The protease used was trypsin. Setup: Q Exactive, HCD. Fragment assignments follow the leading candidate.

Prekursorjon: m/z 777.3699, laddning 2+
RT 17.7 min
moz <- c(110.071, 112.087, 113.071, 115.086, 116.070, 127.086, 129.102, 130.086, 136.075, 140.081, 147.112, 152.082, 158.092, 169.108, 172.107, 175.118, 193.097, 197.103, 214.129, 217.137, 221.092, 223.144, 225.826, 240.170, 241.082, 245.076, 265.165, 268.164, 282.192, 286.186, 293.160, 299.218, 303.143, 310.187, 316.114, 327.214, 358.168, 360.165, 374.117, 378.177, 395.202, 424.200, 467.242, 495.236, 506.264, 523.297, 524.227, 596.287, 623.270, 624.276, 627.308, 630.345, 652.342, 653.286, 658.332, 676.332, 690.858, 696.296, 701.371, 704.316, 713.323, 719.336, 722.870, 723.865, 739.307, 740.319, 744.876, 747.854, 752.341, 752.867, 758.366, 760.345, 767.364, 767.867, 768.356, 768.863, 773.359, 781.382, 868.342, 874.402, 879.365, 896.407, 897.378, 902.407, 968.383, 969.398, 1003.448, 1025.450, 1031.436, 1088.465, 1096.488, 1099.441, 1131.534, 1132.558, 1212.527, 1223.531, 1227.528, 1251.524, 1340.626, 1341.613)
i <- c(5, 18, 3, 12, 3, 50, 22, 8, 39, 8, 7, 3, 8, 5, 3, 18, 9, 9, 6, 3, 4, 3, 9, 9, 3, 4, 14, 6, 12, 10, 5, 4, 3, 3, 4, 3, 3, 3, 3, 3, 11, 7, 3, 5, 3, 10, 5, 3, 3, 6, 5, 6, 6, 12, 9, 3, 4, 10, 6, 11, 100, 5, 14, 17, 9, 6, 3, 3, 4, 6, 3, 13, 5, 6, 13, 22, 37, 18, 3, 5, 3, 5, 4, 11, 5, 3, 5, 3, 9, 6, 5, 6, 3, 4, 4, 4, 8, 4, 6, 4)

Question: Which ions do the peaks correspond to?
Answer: Y immonium 136.075 | b6 773.359 | y1-H2O 129.102 | precursor-NH3²⁺ 768.863 | R-NH3 immonium 112.087 | y6 781.382 | b7 902.407 | b11²⁺ 704.316 | y4 523.297 | y2-NH3 286.186 | b5 658.332 | b8 1031.436 | y1-NH3 130.086 | y10 1227.528 | y1 147.112 | b1 214.129 | b9 1088.465 | y5 652.342 | a8 1003.448 | y7 896.407 | a7 874.402 | y9 1096.488 | b10 1251.524 | a2 299.218 | internal AED 316.114 | a10 1223.531 | y8 1025.450 | b2-NH3 310.187 | internal EDE 374.117 | b6-H2O²⁺ 378.177 | b2 327.214

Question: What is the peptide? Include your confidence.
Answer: {"(+57.02)-RLMAEDEEGYRK": "85%"}

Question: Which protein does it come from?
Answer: SWI/SNF-related matrix-associated actin-dependent regulator of chromatin subfamily A member 2 (SMARCA2, P51531), residues 505 to 516; number of other genes with the same peptide: 1.

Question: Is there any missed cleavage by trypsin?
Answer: 2 missed: after R1 and R11.